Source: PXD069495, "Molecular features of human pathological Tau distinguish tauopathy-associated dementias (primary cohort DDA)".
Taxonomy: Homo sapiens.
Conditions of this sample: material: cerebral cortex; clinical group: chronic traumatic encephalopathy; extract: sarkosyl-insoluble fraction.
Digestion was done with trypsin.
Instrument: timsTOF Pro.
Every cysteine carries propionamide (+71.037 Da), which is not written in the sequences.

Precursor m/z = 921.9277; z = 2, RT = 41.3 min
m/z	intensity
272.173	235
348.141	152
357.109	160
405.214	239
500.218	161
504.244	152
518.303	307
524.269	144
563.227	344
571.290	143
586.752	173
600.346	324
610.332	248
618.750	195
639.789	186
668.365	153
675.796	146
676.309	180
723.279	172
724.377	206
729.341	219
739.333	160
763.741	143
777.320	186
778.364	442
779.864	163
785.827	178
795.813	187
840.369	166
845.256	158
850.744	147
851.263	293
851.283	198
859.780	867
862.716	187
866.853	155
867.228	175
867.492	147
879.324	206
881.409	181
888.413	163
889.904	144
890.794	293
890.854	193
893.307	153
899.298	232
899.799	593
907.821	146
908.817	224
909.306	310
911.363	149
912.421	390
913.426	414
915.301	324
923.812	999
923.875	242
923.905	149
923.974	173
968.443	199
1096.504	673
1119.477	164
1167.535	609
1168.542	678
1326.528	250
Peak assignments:
m/z 272.17: y2
m/z 610.33: y6
m/z 724.38: y8
m/z 968.44: y10
m/z 1096.50: y12
m/z 1167.54: y13
m/z 778.36: y16++
m/z 563.23: b4
m/z 676.31: b5
m/z 1119.48: b10
m/z 729.34: b6-H2O
m/z 913.43: prec-NH3++
m/z 1168.54: y13 iso1
Best match: WTQM[+15.9949]LAGAEDGGPGPSPR (confidence 90%)
Modifications: oxidation on M4; Theoretical neutral mass: 1841.8366 Da; Share of listed intensity explained: 28%; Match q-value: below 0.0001; Species: Homo sapiens; Precursor neutral mass: 1841.841 Da